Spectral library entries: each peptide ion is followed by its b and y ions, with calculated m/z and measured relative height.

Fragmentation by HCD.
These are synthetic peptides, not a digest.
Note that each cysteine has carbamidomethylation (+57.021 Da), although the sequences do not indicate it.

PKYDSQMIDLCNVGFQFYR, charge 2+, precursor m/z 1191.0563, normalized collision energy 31
175.119 27 y1
226.155 54 b2
389.218 30 b3
485.251 20 y3
504.245 29 b4
591.277 15 b5
613.309 15 y4
719.336 28 b6
760.378 10 y5
817.399 65 y6
850.376 38 b7
916.468 20 y7
963.460 39 b8
1030.510 30 y8
1078.482 27 y17^2
1078.487 27 b9
1142.530 23 y18^2
1191.571 27 b10
1303.625 64 y10
1418.652 100 y11
1465.645 9 b12
1531.736 71 y12
1564.713 16 b13
1662.777 56 y13
1877.867 34 y15
1992.894 13 y16

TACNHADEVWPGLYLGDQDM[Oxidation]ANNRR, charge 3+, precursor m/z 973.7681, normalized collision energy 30
173.092 18 b2
175.119 26 y1
333.123 16 b3
389.193 98 y6^2
447.166 13 b4
510.736 100 y8^2
584.225 75 b5
596.760 13 y10^2
653.302 12 y11^2
655.262 63 b6
726.322 11 b13^2
734.833 13 y12^2
770.289 36 b7
777.378 19 y6
819.886 11 y14^2
868.413 71 y15^2
899.331 44 b8
961.452 56 y16^2
998.400 70 b9
1010.987 21 y17^2
1020.464 16 y8
1075.508 27 y18^2
1133.021 39 y19^2
1168.540 55 y20^2
1184.479 48 b10
1192.512 22 y10

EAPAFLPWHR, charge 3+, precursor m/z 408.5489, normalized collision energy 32
156.593 2 y2^2
175.119 31 y1
201.087 4 b2
298.159 45 y4^2
312.178 33 y2
354.701 8 y5^2
428.235 3 y6^2
463.753 3 y7^2
498.257 29 y3
595.310 100 y4
708.394 17 y5
855.462 16 y6
926.500 14 y7

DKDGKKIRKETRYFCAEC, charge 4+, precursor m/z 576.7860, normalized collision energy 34
179.048 100 y1
244.129 6 b2
308.091 5 y2
359.156 8 b3
379.128 1 y3
416.178 1 b4
471.280 1 b8^2
485.951 1 b12^3
535.327 1 b9^2
540.306 1 b13^3
544.273 1 b5
589.328 4 b14^3
599.849 1 b10^2
642.672 16 b15^3
649.329 1 y15^3
666.351 18 b16^3
672.367 1 b6
709.365 34 b17^3
963.504 1 b15^2
999.023 1 b16^2

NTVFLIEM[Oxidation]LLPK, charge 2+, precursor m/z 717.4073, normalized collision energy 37
147.113 29 y1
216.098 56 b2
244.166 100 y2
315.166 33 b3
357.250 16 y3
462.235 12 b4
575.319 5 b5
617.369 5 y5
746.412 5 y6
859.496 5 y7
972.580 6 y8
1119.648 6 y9

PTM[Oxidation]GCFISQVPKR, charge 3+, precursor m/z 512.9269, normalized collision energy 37
175.119 31 y1
199.108 6 b2
200.637 7 y3^2
250.171 3 y4^2
303.214 5 y2
346.143 5 b3
357.716 5 y6^2
400.267 87 y3
403.165 6 b4
499.335 31 y4
563.195 29 b5
596.319 1 y10^2
627.394 23 y5
710.264 25 b6
714.426 100 y6
823.348 4 b7
827.510 16 y7
974.578 9 y8
1134.609 1 y9
1191.630 6 y10

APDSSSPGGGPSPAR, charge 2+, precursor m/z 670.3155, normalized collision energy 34
169.097 14 b2
175.119 12 y1
284.124 11 b3
343.209 7 y3
371.156 11 b4
398.209 11 y9^2
634.797 20 y14^2
698.358 10 y8
795.411 100 y9
882.443 26 y10
969.475 17 y11
1056.507 23 y12
1171.534 19 y13

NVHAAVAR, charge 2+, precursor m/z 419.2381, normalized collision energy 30
175.119 9 y1
214.119 3 b2
246.156 2 y2
312.682 100 y6^2
345.224 4 y3
351.178 12 b3
362.217 6 y7^2
416.262 32 y4
422.215 3 b4
487.299 69 y5
493.252 2 b5
592.320 1 b6
624.358 57 y6
723.426 1 y7

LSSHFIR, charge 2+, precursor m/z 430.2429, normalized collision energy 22
175.119 11 y1
201.123 18 b2
286.669 33 y4^2
288.203 9 y2
330.185 81 y5^2
373.701 100 y6^2
425.214 4 b4
435.271 27 y3
572.330 18 y4
659.362 51 y5
685.367 4 b6
746.394 38 y6

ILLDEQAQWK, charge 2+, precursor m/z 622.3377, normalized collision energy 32
147.113 5 y1
227.175 70 b2
333.192 18 y2
340.259 2 b3
455.286 2 b4
461.251 9 y3
509.254 3 y8^2
532.288 17 y4
565.796 2 y9^2
584.329 1 b5
660.346 11 y5
712.388 1 b6
783.425 1 b7
789.389 22 y6
904.416 60 y7
1017.500 100 y8
1130.584 19 y9

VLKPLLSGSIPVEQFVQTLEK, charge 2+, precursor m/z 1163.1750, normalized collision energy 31
147.113 3 y1
213.160 7 b2
276.155 6 y2
341.255 6 b3
389.239 6 y3
438.307 5 b4
490.287 15 y4
551.392 9 b5
618.346 17 y5
659.356 4 y11^2
664.476 22 b6
717.414 11 y6
751.508 10 b7
808.529 3 b8
864.483 9 y7
895.561 9 b9
992.541 8 y8
993.051 23 y18^2
1008.645 22 b10
1057.099 21 y19^2
1121.584 10 y9
1317.705 100 y11
1333.809 3 b13
1430.789 7 y12
1517.821 8 y13
1574.842 15 y14
1661.875 25 y15
1774.958 8 y16
1985.095 14 y18

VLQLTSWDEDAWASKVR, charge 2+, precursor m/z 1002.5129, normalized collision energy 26
175.119 18 y1
213.160 17 b2
274.187 13 y2
341.218 100 b3
402.282 10 y3
454.302 29 b4
489.314 24 y4
555.350 26 b5
560.352 29 y5
642.382 11 b6
746.431 20 y6
775.865 20 y13^2
817.468 41 y7
828.461 6 b7
832.407 28 y14^2
896.437 62 y15^2
932.495 16 y8
943.488 9 b8
952.979 20 y16^2
1061.537 29 y9
1072.531 3 b9
1176.564 46 y10
1187.558 10 b10
1258.595 3 b11
1362.644 37 y11
1449.676 60 y12
1550.723 39 y13
1663.807 11 y14